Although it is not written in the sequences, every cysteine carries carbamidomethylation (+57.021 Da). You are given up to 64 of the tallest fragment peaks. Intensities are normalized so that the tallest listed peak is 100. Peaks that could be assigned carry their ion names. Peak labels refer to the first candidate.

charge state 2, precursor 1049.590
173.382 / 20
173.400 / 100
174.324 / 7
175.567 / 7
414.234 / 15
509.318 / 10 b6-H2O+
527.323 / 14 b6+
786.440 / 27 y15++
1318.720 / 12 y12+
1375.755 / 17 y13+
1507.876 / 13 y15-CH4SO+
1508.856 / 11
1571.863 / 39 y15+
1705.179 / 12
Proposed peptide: LAITGAPVGPPLFTSM(ox)AILGR
Assignment confidence: 60%
Alternative assignments: none
Precursor neutral mass: 2097.165 Da

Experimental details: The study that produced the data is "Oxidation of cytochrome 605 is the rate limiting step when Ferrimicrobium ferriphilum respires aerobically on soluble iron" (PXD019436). The sample was obtained from Ferrimicrobium acidiphilum DSM 19497. Sample details: run type: fraction series; strain: DSM 19497; material: cells; fraction: basic reverse phase fraction 08. Protease: trypsin. The peptide ions were fragmented by HCD; the mass spectrometer was Orbitrap Fusion.